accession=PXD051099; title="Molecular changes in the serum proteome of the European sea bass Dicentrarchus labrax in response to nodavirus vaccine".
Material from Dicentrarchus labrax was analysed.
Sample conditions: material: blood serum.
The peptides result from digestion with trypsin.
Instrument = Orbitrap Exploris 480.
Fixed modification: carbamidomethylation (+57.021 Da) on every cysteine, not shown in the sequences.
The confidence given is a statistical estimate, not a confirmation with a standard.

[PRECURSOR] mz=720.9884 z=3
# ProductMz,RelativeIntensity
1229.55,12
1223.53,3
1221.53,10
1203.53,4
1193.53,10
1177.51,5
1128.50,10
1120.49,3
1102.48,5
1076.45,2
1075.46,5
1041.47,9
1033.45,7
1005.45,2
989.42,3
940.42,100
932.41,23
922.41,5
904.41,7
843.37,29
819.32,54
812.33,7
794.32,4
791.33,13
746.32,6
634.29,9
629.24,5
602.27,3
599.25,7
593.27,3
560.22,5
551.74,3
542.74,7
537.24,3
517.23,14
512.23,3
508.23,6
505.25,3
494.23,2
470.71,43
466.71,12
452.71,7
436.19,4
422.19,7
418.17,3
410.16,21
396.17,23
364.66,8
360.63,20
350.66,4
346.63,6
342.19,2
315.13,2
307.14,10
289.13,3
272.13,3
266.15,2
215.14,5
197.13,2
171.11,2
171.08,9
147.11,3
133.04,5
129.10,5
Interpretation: CGRGECVLTSTPPFYECK, 0.99
Modified residues: only the fixed ones
Elemental formula: C91H141N25O30S3
Theoretical neutral mass: 2159.9438 Da
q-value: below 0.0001
Neutral mass: 2159.943 Da
Marked peaks: y(1)-H2O (129.10) | a(1) (133.04) | y(1) (147.11) | internal-LT-H2O (197.13) | internal-LT (215.14) | y(2)-H2O (289.13) | y(2) (307.14) | b(6) 2+ (360.63) | y(5)-H2O 2+ (364.66) | b(7) 2+ (410.16) | y(3)-H2O (418.17) | y(6) 2+ (422.19) | y(3) (436.19) | b(8) 2+ (466.71) | y(7) 2+ (470.71) | internal-PPFY (505.25) | b(9)-H2O 2+ (508.23) | y(8)-H2O 2+ (512.23) | b(9) 2+ (517.23) | internal-PFYE (537.24) | b(10)-H2O 2+ (551.74) | b(5) (560.22) | y(4) (599.25) | b(11)-H2O 2+ (602.27) | internal-PPFYE (634.29) | y(5) (746.32) | a(7) (791.33) | internal-PPFYEC (794.32) | b(7) (819.32) | y(6) (843.37) | a(8) (904.41) | y(7)-H2O (922.41) | b(8) (932.41) | y(7) (940.42) | a(9) (1005.45) | b(9) (1033.45) | y(8) (1041.47) | b(10)-H2O (1102.48) | b(10) (1120.49) | y(9) (1128.50) | a(11) (1193.53) | b(11)-H2O (1203.53) | b(11) (1221.53) | y(10) (1229.55)